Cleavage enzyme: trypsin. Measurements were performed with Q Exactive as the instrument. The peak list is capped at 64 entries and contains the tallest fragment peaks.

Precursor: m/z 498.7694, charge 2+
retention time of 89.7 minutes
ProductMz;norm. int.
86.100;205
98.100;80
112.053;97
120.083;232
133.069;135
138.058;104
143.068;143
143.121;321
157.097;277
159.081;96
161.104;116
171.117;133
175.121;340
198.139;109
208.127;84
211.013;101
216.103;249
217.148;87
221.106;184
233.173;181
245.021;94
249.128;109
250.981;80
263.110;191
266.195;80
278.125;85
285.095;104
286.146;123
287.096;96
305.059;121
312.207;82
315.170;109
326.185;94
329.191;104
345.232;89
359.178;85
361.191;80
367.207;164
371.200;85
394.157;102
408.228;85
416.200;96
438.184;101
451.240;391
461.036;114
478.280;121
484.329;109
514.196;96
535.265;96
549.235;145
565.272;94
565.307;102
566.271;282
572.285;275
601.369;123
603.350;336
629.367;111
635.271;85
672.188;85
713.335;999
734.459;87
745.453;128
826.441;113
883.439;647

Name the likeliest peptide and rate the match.
LGIFDFER (0.99)

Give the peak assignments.
imm(L/I): 86.100
imm(F): 120.083
a2: 143.121
b2: 171.117
y1: 175.121
b3-H2O: 266.195
y2-H2O: 286.146
y3: 451.240
y4-NH3: 549.235
y4: 566.271
y5: 713.335
y6: 826.441
y7: 883.439